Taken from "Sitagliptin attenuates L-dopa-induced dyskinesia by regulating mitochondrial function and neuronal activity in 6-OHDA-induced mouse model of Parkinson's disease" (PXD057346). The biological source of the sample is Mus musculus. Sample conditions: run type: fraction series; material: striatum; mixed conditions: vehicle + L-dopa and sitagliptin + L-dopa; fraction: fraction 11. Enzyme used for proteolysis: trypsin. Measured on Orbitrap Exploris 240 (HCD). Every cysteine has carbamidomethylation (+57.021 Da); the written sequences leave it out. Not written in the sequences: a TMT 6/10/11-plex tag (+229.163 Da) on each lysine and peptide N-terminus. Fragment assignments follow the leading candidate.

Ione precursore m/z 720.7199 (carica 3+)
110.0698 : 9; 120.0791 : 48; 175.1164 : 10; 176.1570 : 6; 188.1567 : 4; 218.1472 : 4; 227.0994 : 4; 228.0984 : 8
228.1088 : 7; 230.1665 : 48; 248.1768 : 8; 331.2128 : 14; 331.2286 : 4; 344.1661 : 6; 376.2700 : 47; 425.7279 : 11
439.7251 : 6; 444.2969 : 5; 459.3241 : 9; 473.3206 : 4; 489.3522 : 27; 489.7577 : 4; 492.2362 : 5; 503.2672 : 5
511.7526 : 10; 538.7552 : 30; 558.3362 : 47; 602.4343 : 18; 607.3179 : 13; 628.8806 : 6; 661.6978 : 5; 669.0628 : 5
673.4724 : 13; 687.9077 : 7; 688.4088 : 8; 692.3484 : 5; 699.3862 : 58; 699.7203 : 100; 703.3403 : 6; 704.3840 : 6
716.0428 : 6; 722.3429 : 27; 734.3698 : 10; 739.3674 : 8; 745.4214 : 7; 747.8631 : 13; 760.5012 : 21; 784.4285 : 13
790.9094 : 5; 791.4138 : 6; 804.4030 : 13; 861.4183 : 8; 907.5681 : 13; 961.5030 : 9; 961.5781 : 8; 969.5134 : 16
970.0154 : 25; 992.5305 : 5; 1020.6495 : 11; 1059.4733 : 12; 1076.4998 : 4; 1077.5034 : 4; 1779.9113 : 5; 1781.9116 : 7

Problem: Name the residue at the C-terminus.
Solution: Lysine (K)

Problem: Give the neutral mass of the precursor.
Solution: Evaluating 3 × (m/z − 1.00728) gives 2159.138 Da.

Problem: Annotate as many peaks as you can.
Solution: y1 at 376.2700, y2 at 489.3522, y3 at 602.4343, y4 at 673.4724, y5 at 760.5012, y6 at 907.5681, y7 at 1020.6495, b1 at 331.2128, b3 at 607.3179, b4 at 722.3429, b5^2+ at 439.7251, b5-NH3 at 861.4183, b7-CH4SO at 1076.4998, precursor-CH4SO^3+ at 699.3862, F immonium at 120.0791, tag ion at 230.1665, precursor-CH4SO^3+ iso1 at 699.7203, b7-CH4SO iso1 at 1077.5034

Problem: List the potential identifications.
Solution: TFEDRM[Oxidation]DLFSALIK
Match confidence: 99%
Not ruled out: none found

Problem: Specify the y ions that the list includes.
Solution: y1, y2, y3, y4, y5, y6 and y7.

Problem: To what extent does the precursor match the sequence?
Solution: The mass error is -15.0 ppm, as the calculated m/z is 720.7307.